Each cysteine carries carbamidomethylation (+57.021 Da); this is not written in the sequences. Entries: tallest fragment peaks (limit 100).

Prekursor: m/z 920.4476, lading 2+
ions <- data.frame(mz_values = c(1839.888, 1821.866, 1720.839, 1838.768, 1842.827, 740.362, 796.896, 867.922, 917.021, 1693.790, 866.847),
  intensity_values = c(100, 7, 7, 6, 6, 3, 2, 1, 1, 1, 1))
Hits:
#1 SGIGGADGKHGLHEYLQT (uncertain, 60%)
#2 another sequence or form (uncertain, 40%)
Assigned peaks:
b_15(2+)	740.362
b_16(2+)	796.896
b_17	1720.839
y_17-H2O(2+)	867.922
precursor	1839.888

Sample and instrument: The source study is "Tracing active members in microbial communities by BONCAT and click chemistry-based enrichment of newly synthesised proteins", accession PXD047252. The study's record names Saccharomyces cerevisiae and Escherichia coli str. K-12 substr. W3110. Recorded for this sample: extract: newly synthesised protein eluate (amino acid-blocked streptavidin beads). Proteolysis: trypsin. Tandem mass spectra were obtained on Bruker Daltonics timsTOF series.